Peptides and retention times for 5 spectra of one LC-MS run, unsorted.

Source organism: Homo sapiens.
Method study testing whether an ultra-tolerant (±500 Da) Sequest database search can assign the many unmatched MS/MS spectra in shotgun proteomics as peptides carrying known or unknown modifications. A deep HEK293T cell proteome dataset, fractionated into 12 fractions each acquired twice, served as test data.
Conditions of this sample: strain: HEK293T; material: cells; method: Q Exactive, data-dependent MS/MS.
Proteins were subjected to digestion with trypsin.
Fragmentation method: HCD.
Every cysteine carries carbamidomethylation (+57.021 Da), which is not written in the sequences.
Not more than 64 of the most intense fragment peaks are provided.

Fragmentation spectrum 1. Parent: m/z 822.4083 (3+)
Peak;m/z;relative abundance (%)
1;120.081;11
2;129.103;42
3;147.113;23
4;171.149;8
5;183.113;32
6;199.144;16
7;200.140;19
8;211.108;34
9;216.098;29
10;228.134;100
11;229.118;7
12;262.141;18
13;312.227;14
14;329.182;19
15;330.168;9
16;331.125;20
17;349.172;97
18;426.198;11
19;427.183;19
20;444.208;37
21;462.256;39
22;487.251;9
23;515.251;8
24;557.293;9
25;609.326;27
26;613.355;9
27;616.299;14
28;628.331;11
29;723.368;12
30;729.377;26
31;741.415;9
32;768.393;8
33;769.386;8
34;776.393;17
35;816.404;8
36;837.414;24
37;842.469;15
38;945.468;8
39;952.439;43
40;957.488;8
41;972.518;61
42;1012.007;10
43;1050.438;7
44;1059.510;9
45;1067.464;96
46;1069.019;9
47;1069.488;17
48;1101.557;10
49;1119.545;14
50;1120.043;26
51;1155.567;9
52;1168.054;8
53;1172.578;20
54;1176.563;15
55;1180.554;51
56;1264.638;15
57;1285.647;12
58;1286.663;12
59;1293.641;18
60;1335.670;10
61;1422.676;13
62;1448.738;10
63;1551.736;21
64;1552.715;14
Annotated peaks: 147.113 -> y1, 262.141 -> y2, 349.172 -> y3, 462.256 -> y4, 609.326 -> y5, 723.368 -> y6, 837.414 -> y7, 952.439 -> y8, 1067.464 -> y9, 1180.554 -> y10, 1293.641 -> y11, 1422.676 -> y12, 1069.019 -> y19^2+, 1119.545 -> y20^2+, 1176.563 -> y21^2+, 228.134 -> b2, 329.182 -> b3, 444.208 -> b4, 557.293 -> b5, 1172.578 -> b11, 129.103 -> y1-H2O, 1050.438 -> y9-NH3, 1168.054 -> y21-NH3^2+, 211.108 -> b2-NH3, 426.198 -> b4-H2O, 427.183 -> b4-NH3, 768.393 -> b8-H2O, 200.140 -> a2, 816.404 -> precursor-H2O^3+, 216.098 -> NT internal, 229.118 -> DI internal, 330.168 -> TDI internal, 331.125 -> NTD internal, 120.081 -> immonium F, 1120.043 -> y20^2+ iso1
Match: INTDITGAKEELLDDNNFISDK - very high, 99%
Recorded at 177.2 min

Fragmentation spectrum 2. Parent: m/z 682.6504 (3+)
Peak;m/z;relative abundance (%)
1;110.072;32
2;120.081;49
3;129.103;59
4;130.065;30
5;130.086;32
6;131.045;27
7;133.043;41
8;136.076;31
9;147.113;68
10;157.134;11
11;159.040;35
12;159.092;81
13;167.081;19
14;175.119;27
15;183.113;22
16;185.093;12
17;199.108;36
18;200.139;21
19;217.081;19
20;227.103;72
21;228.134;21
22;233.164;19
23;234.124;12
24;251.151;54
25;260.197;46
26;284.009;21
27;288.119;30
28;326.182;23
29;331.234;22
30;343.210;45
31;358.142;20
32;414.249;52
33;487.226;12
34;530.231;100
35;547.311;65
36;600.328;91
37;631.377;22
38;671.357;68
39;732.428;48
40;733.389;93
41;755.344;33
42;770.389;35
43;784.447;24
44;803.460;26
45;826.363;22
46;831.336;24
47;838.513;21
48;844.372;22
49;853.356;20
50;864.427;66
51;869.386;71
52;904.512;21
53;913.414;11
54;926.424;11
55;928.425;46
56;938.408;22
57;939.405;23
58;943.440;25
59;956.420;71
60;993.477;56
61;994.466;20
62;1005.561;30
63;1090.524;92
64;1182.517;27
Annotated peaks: 147.113 -> y1, 260.197 -> y2, 331.234 -> y3, 547.311 -> y5, 733.389 -> y6, 864.427 -> y7, 993.477 -> y8, 1090.524 -> y9, 159.040 -> b1, 530.231 -> b4, 755.344 -> b7, 869.386 -> b8, 956.420 -> b9, 1182.517 -> b11, 129.103 -> y1-H2O, 130.086 -> y1-NH3, 938.408 -> b9-H2O, 131.045 -> a1, 928.425 -> a9, 167.081 -> SP-H2O internal, 185.093 -> SP internal, 199.108 -> PE-CO internal, 217.081 -> SE internal, 227.103 -> PE internal, 288.119 -> SEA internal, 358.142 -> PEM internal, 159.092 -> immonium W, 939.405 -> b9-H2O iso1
Match: (+43.01)-DNTRPGANSPEMWSEAIK - very high, 99%
Recorded at 148.6 min

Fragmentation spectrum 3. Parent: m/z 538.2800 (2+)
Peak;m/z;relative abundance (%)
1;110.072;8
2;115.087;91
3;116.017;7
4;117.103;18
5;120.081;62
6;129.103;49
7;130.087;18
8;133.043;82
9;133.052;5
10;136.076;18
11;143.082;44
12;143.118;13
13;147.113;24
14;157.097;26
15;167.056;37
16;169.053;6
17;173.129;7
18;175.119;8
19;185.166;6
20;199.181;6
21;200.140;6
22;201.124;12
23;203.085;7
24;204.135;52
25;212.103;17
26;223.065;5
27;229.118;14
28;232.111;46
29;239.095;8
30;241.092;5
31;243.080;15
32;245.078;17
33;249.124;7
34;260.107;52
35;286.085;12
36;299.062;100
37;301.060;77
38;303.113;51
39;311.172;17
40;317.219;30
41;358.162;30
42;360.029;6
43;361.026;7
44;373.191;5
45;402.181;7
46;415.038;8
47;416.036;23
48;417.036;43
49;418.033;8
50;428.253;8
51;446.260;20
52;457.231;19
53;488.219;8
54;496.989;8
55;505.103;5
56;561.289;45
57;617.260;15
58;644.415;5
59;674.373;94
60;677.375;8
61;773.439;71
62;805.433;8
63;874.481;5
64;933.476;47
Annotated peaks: 147.113 -> y1, 204.135 -> y2, 317.219 -> y3, 446.260 -> y4, 561.289 -> y5, 674.373 -> y6, 773.439 -> y7, 933.476 -> y8, 143.082 -> b1, 303.113 -> b2, 402.181 -> b3, 129.103 -> y1-H2O, 130.087 -> y1-NH3, 428.253 -> y4-H2O, 115.087 -> a1, 358.162 -> IDE internal, 373.191 -> CVI internal, 457.231 -> VIDE internal, 488.219 -> CVID internal, 133.043 -> immonium C(cam)
Match: (+43.01)-VCVIDEIGK - high, 90%
Recorded at 174.1 min

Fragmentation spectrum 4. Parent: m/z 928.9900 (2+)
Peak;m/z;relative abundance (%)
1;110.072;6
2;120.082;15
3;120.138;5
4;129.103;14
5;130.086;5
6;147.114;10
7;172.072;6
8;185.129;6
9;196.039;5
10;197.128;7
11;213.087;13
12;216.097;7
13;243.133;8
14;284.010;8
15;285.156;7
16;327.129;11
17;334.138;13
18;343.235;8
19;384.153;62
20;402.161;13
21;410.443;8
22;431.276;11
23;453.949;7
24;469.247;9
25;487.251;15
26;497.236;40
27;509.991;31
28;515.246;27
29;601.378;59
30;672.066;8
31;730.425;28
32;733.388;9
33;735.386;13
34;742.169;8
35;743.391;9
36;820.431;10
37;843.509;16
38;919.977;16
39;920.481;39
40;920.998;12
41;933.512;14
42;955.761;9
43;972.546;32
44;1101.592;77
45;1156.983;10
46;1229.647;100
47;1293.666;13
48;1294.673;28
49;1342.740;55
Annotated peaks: 147.114 -> y1, 431.276 -> y3, 601.378 -> y5, 730.425 -> y6, 843.509 -> y7, 972.546 -> y8, 1101.592 -> y9, 1229.647 -> y10, 1342.740 -> y11, 402.161 -> b4, 515.246 -> b5, 129.103 -> y1-H2O, 130.086 -> y1-NH3, 213.087 -> b2-H2O, 327.129 -> b3-H2O, 384.153 -> b4-H2O, 497.236 -> b5-H2O, 487.251 -> a5, 919.977 -> precursor-H2O^2+, 920.481 -> precursor-NH3^2+, 172.072 -> NG internal, 216.097 -> TN internal, 243.133 -> EL internal, 285.156 -> NGL internal
Match: ETNGLLQEELEGLQRK - very high, 99%
Recorded at 177.6 min

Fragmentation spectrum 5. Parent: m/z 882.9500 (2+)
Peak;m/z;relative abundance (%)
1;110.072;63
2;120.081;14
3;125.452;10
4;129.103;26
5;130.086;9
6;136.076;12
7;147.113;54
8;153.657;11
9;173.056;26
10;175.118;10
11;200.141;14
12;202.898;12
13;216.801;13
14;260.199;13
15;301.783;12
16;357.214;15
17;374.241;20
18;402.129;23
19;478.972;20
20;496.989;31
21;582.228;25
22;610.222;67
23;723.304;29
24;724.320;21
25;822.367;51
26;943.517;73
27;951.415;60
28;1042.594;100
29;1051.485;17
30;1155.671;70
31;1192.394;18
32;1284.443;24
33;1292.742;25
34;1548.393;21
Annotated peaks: 147.113 -> y1, 260.199 -> y2, 374.241 -> y3, 943.517 -> y8, 1042.594 -> y9, 1155.671 -> y10, 1292.742 -> y11, 173.056 -> b1, 402.129 -> b3, 610.222 -> b5, 723.304 -> b6, 822.367 -> b7, 951.415 -> b8, 129.103 -> y1-H2O, 130.086 -> y1-NH3, 357.214 -> y3-NH3, 582.228 -> a5, 110.072 -> immonium H
Match: (+43.01)-ENDAHLVEVNLNNIK - very high, 99%
Recorded at 167.8 min